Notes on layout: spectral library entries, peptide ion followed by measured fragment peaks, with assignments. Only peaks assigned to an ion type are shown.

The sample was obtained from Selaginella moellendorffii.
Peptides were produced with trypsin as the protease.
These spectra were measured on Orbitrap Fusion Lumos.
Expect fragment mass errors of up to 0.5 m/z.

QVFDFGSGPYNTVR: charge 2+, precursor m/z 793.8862
pk 637.57 28 <b5>
pk 638.46 9 <b5+i>
pk 784.75 100 <p-H2O²⁺>
pk 806.63 18 <y7>
pk 876.66 12 <y8-NH3>
pk 893.64 14 <y8>
pk 918.63 8 <b9-NH3>
pk 932.55 8 <y9-H2O>
pk 950.68 30 <y9>
pk 951.66 10 <y9+i>
pk 1097.75 11 <y10>
pk 1359.95 11 <y12>
Certainty: firm, 99%

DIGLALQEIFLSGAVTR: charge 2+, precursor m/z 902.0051
pk 375.33 13 <y3>
pk 446.40 12 <y4>
pk 470.54 13 <b5>
pk 503.45 67 <y5>
pk 504.42 15 <y5+i>
pk 583.56 16 <b6>
pk 590.49 100 <y6>
pk 591.49 34 <y6+i>
pk 703.63 42 <y7>
pk 704.57 18 <y7+i>
pk 711.55 17 <b7>
pk 788.40 15 <y15²⁺>
pk 840.68 34 <b8>
pk 841.70 19 <b8+i>
pk 850.69 83 <y8>
pk 851.68 53 <y8+i>
pk 893.33 10 <p-H2O²⁺>
pk 953.81 47 <b9>
pk 954.75 23 <b9+i>
pk 963.77 44 <y9>
pk 964.82 23 <y9+i>
pk 1082.88 10 <b10-H2O>
pk 1083.86 11 <b10-NH3>
pk 1092.84 48 <y10>
pk 1093.84 32 <y10+i>
pk 1100.85 47 <b10>
pk 1101.82 24 <b10+i>
pk 1213.97 67 <b11>
pk 1215.00 56 <b11+i>
pk 1220.89 63 <y11>
pk 1221.90 41 <y11+i>
pk 1283.01 10 <b12-H2O>
pk 1283.97 11 <b12-NH3>
pk 1301.00 51 <b12>
pk 1301.96 41 <b12+i>
pk 1334.08 32 <y12>
pk 1335.11 29 <y12+i>
pk 1405.06 28 <y13>
pk 1406.07 24 <y13+i>
pk 1429.08 16 <b14>
pk 1430.06 16 <b14+i>
pk 1528.15 20 <b15>
pk 1529.16 18 <b15+i>
Certainty: firm, 99%

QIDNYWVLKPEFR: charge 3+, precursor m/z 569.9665
pk 322.23 18 <y2>
pk 338.92 8 <y5²⁺>
pk 395.31 7 <y6²⁺>
pk 445.08 16 <y7²⁺>
pk 538.16 28 <y8²⁺>
pk 548.41 42 <y4>
pk 549.38 15 <y4+i>
pk 564.17 100 <p-H2O³⁺>
pk 617.41 16 <b5-NH3>
pk 619.63 29 <y9²⁺>
pk 676.62 32 <y5 or y10²⁺>
pk 685.24 41 <b11-H2O²⁺>
pk 734.26 52 <y11²⁺>
pk 789.71 7 <y6>
pk 803.47 8 <b6-NH3>
pk 901.60 13 <b7-H2O>
Certainty: firm, 99%